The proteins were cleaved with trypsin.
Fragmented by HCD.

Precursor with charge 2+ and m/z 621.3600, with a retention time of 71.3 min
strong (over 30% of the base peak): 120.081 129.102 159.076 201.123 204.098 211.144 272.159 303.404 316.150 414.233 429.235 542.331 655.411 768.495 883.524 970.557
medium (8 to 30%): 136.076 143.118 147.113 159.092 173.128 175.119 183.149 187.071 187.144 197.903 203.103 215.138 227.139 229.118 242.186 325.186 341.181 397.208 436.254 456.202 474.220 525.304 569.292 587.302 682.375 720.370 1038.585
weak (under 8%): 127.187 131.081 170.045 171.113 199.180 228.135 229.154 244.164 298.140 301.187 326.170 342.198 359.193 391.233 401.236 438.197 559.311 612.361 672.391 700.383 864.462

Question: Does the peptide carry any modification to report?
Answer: No, none to report.

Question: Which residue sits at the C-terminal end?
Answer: It is alanine (A).

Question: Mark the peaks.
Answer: 131.081 [a2+], 143.118 [GL-CO internal], 159.076 [b2+], 171.113 [GL internal], 173.128 [LS-CO internal], 183.149 [PL-CO internal], 187.071 [y2-NH3+], 201.123 [LS internal], 204.098 [y2+], 211.144 [PL internal], 228.135 [LN internal], 229.118 [DL internal], 242.186 [LK internal], 244.164 [a3+], 272.159 [b3+], 298.140 [LSD-H2O internal], 316.150 [LSD internal], 325.186 [PLN internal], 341.181 [b4-H2O+], 359.193 [b4+], 397.208 [y4-NH3+], 414.233 [y4+], 429.235 [LSDL internal], 456.202 [b5-H2O+], 474.220 [b5+], 525.304 [y5-NH3+], 542.331 [y5+], 559.311 [a6+], 569.292 [b6-H2O+], 587.302 [b6+], 612.361 [p-H2O++], 655.411 [y6+], 672.391 [a7+], 682.375 [b7-H2O+], 700.383 [b7+], 768.495 [y7+], 883.524 [y8+], 970.557 [y9+]

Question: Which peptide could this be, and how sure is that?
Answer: TGLSDLLKPLNA
Confidence: confident, 99%
Alternatives: none

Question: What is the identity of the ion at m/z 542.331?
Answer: m/z: 542.331 | Ion: y5+ | Description: the last 5 residues (KPLNA), charge 1+

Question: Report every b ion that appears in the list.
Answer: b2, b3, b4, b5, b6 and b7.

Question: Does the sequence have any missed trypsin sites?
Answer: None present.